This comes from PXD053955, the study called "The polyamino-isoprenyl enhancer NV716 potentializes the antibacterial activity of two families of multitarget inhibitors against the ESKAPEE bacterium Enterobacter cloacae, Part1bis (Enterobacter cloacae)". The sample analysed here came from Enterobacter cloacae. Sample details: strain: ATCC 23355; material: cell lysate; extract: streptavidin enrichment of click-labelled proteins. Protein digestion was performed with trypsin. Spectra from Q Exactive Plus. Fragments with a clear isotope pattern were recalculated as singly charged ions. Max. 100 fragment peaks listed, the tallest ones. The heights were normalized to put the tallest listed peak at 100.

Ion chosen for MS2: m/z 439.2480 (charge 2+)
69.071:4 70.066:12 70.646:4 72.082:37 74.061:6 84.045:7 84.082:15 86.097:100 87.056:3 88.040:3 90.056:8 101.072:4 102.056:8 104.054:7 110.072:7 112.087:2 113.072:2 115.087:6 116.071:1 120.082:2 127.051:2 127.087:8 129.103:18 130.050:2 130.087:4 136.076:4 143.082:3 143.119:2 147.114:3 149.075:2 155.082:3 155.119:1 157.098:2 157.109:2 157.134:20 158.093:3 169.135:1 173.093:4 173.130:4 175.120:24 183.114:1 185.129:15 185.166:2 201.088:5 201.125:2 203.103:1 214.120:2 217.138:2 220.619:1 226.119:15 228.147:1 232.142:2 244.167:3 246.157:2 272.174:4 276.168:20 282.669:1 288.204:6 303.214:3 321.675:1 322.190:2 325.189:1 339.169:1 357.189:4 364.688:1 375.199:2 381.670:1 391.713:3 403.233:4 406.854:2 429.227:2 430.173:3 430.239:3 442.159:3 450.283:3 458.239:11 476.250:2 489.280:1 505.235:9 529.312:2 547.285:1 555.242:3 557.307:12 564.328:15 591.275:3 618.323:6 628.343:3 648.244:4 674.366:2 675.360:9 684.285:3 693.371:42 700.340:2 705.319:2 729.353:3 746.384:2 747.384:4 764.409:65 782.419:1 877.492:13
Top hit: IAENFKR
Est. probability: 99%
Calculated monoisotopic mass: 876.4818 Da
Mass error: -0.3 ppm
Share of listed intensity explained: 53%
Bonds covered: 6 of 6
Measured neutral mass: 876.481 Da
Residues whose order the peaks leave open: none
Fragment annotation:
ion	m/z
y1	175.120
y2	303.214
y3	450.283
y4	564.328
y4^2	282.669
y5	693.371
y6	764.409
b2	185.129
y1-H2O	157.109
y1-NH3	158.093
y5-H2O	675.360
y6-NH3	747.384
a2	157.134
precursor	877.492
internal AE-CO	173.093
internal AE	201.088
Imm-E-H2O	84.045
Imm-K-NH3	84.082
Imm-L/I	86.097
Imm-N	87.056
Imm-E	102.056
Imm-R-NH3	112.087
Imm-F	120.082